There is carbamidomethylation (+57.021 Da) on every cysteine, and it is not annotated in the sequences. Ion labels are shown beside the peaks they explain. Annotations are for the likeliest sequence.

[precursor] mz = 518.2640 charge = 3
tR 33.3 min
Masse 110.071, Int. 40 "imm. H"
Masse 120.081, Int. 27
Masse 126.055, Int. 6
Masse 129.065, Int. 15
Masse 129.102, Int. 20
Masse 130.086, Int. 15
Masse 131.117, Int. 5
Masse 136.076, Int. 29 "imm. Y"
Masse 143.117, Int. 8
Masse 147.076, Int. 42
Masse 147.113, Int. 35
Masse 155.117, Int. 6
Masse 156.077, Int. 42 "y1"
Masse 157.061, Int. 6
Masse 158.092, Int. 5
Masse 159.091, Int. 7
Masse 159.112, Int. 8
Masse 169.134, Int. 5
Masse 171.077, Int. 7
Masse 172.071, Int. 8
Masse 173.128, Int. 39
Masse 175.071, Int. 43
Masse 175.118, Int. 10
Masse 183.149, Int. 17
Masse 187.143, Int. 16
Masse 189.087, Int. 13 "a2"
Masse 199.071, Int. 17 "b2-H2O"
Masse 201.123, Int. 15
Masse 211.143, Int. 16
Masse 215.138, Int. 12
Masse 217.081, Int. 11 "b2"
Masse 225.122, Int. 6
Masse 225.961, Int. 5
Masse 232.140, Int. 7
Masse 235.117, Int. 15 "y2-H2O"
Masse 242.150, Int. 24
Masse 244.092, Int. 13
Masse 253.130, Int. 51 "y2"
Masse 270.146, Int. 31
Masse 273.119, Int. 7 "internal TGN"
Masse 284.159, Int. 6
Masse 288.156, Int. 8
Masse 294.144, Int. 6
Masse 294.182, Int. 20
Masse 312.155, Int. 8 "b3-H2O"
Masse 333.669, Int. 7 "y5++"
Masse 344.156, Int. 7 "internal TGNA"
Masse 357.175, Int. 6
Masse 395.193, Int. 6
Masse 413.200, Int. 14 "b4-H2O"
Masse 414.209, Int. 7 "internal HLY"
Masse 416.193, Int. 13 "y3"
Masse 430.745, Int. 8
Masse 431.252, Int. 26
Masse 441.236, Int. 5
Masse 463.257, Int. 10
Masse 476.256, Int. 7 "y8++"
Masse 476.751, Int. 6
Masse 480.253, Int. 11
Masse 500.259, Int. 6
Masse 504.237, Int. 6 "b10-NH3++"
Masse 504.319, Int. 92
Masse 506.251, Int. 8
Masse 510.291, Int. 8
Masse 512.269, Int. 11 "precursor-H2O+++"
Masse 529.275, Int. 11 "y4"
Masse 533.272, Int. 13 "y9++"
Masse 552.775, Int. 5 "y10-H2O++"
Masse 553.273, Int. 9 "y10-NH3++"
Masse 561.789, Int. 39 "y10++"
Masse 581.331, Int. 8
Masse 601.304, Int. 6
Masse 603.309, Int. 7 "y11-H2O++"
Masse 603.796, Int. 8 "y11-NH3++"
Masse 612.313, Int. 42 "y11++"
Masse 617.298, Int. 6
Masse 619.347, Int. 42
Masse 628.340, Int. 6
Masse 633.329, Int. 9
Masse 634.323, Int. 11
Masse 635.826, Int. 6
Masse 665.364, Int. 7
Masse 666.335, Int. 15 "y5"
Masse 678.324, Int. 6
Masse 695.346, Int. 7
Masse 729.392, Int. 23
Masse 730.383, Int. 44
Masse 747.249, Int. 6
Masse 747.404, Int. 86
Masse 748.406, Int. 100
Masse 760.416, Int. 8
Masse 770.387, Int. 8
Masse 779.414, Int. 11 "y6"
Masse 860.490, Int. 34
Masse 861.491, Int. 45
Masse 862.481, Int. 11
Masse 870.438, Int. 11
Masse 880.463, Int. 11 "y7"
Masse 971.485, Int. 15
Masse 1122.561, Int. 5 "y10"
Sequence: ESLTGNATLHLYPH
ID confidence: 99%
Molecular formula: C69H105N19O22
Monoisotopic mass: 1551.7682 Da
Precursor error: +1.3 ppm
Intensity explained: 28%
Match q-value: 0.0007
Neutral mass: 1551.770 Da
Peptide ends: one end was not made by the enzyme

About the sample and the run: The sample material stems from Scophthalmus maximus. Sample details: material: liver lipid droplets; time: 48 hours post-injection; treatment: PBS injection (control). Proteins were digested with trypsin. The instrument in this experiment was Q Exactive HF; ions were fragmented by HCD.